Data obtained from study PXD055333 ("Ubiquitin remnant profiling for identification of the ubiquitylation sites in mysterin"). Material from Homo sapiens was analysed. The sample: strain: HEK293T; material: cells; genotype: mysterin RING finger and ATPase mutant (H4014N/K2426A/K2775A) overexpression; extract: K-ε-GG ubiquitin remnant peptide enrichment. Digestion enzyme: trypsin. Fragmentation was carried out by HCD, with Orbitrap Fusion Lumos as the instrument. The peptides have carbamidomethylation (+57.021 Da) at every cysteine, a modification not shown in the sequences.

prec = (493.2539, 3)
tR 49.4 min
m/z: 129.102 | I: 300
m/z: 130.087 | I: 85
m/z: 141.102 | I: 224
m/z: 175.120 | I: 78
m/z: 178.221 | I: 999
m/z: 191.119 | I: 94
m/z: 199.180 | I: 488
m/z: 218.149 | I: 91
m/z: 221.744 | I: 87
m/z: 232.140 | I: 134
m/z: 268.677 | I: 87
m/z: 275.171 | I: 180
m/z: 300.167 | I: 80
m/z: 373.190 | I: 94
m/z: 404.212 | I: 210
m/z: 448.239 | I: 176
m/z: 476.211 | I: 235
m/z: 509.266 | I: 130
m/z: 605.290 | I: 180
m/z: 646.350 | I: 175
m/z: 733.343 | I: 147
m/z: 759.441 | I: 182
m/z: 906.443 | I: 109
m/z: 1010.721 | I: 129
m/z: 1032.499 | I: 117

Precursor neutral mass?
Subtract 1.00728 from the m/z and multiply the result by 3: 1476.740 Da.

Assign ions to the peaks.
[(218.149, "y_2 +AK"), (275.171, "y_3 +G"), (404.212, "y_4 +E"), (646.350, "y_5 +K[GG]"), (759.441, "y_6 +L"), (373.190, "b_4"), (129.102, "y_1-H2O"), (130.087, "y_1-NH3"), (141.102, "a_2")]

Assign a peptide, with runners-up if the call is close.
1. APGFAQM[Oxidation]LK[GG]EGAK [99%]

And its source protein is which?
T-complex protein 1 subunit theta (CCT8, P50990), residues 8 to 20.

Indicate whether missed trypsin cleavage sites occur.
Zero.

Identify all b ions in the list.
b4.

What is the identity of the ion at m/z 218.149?
m/z 218.149: y_2, the last 2 residues (AK), charge 1+.